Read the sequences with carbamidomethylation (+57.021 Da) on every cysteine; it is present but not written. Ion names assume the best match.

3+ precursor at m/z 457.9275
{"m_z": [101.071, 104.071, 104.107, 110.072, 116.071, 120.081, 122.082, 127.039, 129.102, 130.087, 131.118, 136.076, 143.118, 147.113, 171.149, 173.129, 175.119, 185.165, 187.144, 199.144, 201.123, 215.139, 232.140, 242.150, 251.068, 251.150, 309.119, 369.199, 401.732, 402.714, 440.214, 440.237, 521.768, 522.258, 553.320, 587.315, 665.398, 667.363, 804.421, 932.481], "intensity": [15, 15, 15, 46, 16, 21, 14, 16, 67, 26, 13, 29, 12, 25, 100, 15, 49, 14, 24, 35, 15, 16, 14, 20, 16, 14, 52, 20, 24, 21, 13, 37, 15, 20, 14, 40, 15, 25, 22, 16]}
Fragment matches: {"175.119": "y1", "232.140": "y2", "369.199": "y3", "440.237": "y4", "553.320": "y5", "667.363": "y6", "804.421": "y7", "402.714": "y7^2", "932.481": "y8", "587.315": "y10^2", "199.144": "b2", "522.258": "y9-NH3^2", "171.149": "a2", "242.150": "LQ internal", "101.071": "imm Q", "110.072": "imm H"}
Likeliest peptide: VVLQQHNIAHGR
Reliability: tentative
Not ruled out: VVLQQHNLAHGR, tentative
Precursor neutral mass: 1370.761 Da

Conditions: The sample: material: painting ground layer (canvas). Protein cleavage by trypsin. Measured on Q Exactive HF (HCD).